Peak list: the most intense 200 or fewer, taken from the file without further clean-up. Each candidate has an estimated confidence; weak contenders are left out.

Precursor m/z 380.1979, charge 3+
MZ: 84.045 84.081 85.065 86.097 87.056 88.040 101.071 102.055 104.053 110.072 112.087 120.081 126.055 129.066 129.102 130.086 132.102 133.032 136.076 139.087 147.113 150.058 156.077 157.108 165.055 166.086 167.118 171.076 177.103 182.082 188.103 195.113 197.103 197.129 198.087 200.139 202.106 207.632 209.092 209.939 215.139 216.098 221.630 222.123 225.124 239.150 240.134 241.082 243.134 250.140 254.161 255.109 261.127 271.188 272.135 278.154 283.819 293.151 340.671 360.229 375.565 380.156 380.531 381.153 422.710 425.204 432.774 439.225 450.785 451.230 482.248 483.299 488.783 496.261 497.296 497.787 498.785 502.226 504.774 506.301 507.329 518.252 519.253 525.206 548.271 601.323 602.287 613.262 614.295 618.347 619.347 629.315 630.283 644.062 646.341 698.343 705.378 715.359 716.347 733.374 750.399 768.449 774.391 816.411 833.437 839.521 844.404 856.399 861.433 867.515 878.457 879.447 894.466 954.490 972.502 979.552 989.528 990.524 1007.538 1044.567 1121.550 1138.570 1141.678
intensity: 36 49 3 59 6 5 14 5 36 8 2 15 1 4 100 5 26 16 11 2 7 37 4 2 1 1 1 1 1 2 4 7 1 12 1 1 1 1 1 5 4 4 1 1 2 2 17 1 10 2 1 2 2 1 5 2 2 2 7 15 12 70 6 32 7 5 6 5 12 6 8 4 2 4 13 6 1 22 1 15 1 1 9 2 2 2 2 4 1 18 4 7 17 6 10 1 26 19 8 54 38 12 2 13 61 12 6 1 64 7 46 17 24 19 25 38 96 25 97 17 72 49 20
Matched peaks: 150.06 y1, 278.15 y2, 157.11 b2++, 221.63 b3++, 250.14 b4++, 646.34 b5, 733.37 b6, 861.43 b7, 989.53 b8, 261.13 y2-NH3, 482.25 b4-NH3, 629.32 b5-NH3, 715.36 b6-H2O, 716.35 b6-NH3, 844.40 b7-NH3, 422.71 b7-NH3++, 972.50 b8-NH3, 618.35 a5, 705.38 a6, 833.44 a7, 84.05 immonium E-H2O, 84.08 immonium K-NH3, 101.07 immonium Q, 102.06 immonium E, 104.05 immonium M, 112.09 immonium R-NH3, 120.08 immonium F, 619.35 a5 M+1, 990.52 b8 M+1
Call: RREGFSQKM (confidence 99%)
Modifications: none; Precursor error: +0.5 ppm; Matched intensity: 36%; Bond coverage: 7 of 8; Protein match: Endoplasmic reticulum-Golgi intermediate compartment protein 3 (ERGIC3, Q9Y282); Species: Homo sapiens; Observed mass: 1137.572 Da

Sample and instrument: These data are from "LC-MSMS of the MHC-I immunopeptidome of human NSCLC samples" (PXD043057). The specimen is from Homo sapiens. Sample details: material: lung tumor tissue; clinical group: non-small cell lung carcinoma; extract: MHC class I immunoprecipitation (W6/32), eluted peptides. Undigested sample; no protease applied. The data come from orbitrap.